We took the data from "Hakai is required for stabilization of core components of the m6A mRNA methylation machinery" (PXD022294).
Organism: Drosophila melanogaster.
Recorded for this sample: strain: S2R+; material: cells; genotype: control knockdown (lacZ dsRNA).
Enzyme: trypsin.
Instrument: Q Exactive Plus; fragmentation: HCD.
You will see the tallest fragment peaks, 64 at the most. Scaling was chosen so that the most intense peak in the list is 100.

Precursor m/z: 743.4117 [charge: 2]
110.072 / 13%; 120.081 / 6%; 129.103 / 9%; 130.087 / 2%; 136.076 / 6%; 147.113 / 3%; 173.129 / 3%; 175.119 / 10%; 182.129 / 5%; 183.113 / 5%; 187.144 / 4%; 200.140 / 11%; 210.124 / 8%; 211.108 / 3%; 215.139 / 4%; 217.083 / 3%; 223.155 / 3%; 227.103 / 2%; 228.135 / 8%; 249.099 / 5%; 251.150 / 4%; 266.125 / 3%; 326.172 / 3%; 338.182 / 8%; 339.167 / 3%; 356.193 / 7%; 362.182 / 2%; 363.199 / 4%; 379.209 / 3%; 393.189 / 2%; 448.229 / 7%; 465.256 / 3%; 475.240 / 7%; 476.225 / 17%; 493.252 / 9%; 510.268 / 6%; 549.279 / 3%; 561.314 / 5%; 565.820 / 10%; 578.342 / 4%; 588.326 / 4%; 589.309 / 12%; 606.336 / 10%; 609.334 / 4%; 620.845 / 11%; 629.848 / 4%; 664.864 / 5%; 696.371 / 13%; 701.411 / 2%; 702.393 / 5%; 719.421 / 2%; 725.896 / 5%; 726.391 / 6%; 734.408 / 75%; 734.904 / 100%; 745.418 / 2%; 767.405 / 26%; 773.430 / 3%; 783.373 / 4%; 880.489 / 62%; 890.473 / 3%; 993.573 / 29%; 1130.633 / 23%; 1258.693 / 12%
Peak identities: 175.119 = y1 +R | 363.199 = y3 +ST | 510.268 = y4 +F | 609.334 = y5 +V | 696.371 = y6 +S | 767.405 = y7 +A | 880.489 = y8 +L | 993.573 = y9 +I | 1130.633 = y10 +H | 565.820 = y10^2+ | 1258.693 = y11 +Q | 629.848 = y11^2+ | 228.135 = b2 +QV | 356.193 = b3 +Q | 493.252 = b4 +H | 606.336 = b5 +I | 719.421 = b6 +L | 620.845 = y11-18^2+ | 210.124 = b2-18 | 211.108 = b2-17 | 338.182 = b3-18 | 339.167 = b3-17 | 475.240 = b4-18 | 476.225 = b4-17 | 588.326 = b5-18 | 589.309 = b5-17 | 701.411 = b6-18 | 702.393 = b6-17 | 773.430 = b7-17 | 200.140 = a2 | 465.256 = a4 | 578.342 = a5 | 734.408 = parent-18^2+ | 734.904 = parent-17^2+ | 223.155 = internal-HI-28 | 251.150 = internal-HI | 266.125 = internal-QH | 379.209 = internal-QHI | 110.072 = H immonium | 120.081 = F immonium
Rank 1: QVQHILASVFSTR
Assignment confidence: 0.99
Monoisotopic mass: 1484.8100 Da; Intensity explained: 85%; Bond coverage: 10 of 12; Source protein: Protein transport protein Sec31A (Sec31, A0A0B4LEZ1); Position in protein: 173-185; Precursor neutral mass: 1484.809 Da